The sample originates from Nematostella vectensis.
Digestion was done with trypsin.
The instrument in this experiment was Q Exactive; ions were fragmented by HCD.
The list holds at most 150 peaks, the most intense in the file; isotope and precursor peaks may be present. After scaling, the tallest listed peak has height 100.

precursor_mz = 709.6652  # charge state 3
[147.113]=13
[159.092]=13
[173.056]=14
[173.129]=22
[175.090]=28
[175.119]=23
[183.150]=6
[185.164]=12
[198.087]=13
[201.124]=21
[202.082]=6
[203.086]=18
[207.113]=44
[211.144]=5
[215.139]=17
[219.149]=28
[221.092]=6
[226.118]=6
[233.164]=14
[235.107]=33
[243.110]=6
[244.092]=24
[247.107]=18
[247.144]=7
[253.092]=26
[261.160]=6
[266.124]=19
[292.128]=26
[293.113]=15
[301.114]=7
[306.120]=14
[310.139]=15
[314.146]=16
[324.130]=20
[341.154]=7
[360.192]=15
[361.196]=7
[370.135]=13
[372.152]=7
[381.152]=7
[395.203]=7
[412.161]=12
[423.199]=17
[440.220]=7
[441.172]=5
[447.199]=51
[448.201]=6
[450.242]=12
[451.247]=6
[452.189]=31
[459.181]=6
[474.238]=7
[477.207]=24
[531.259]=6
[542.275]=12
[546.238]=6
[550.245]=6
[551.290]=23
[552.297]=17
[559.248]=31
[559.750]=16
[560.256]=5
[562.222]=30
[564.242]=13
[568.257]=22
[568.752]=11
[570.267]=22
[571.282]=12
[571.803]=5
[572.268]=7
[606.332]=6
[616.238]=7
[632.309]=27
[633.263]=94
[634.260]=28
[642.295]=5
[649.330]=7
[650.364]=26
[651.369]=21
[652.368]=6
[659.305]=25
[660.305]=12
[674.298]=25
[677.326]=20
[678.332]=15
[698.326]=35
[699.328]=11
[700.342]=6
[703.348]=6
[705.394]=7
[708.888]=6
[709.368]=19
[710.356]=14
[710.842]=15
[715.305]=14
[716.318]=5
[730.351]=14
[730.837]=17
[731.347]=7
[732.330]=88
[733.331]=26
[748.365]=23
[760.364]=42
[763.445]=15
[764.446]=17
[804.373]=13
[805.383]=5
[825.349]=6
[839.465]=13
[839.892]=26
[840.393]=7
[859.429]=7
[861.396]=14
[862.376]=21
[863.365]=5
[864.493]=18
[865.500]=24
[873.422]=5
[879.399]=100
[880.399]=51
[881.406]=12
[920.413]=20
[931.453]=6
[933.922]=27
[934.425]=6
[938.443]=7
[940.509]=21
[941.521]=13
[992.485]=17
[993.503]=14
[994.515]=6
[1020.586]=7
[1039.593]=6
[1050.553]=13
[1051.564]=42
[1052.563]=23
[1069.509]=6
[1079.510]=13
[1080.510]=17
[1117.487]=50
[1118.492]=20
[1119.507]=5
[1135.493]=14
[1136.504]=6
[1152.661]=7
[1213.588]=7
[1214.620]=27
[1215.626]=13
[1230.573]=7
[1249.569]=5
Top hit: YAGGQSLAGDQSLFVAN[Deamidated]HQY
How sure: 98%
Modifications: deamidation on N17
Theoretical neutral mass: 2125.9705 Da
Explained intensity: 43%
Cleavages seen: 15 of 19
Order not fixed by the main ion series: Y1-A2, G4-Q5, G9-D10, Q19-Y20
Annotation: 879.399 [y7], 633.263 [y5], 732.330 [y6], 880.399 [y7 iso1], 447.199 [y3], 1117.487 [b12-H2O], 207.113 [a2], 235.107 [b2], 452.189 [int AN[Deamidated]HQ], 562.222 [y4], 634.260 [y5 iso1], 292.128 [b3], 733.331 [y6 iso1], 244.092 [int AGD], 477.207 [b5], 748.365 [b8], 862.376 [y7-NH3], 1118.492 [b12-H2O iso1], 324.130 [int AN[Deamidated]H], 677.326 [b7], 920.413 [b10], 992.485 [y8], 423.199 [int VAN[Deamidated]H], 1080.510 [y9 iso1], 314.146 [int AGGQ], 678.332 [b7 iso1], 293.113 [y2-NH3], 310.139 [y2], 1135.493 [b12], 715.305 [y6-NH3], 730.351 [b8-H2O], 1079.510 [y9], 564.242 [b6], 881.406 [y7 iso2], 381.152 [int N[Deamidated]HQ], 649.330 [a7], 616.238 [y5-NH3], 1230.573 [b13-H2O], 301.114 [int GDQ], 372.152 [int AGDQ], 448.201 [y3 iso1], 1136.504 [b12 iso1], 531.259 [y9-H2O++], 243.110 [int GGQ]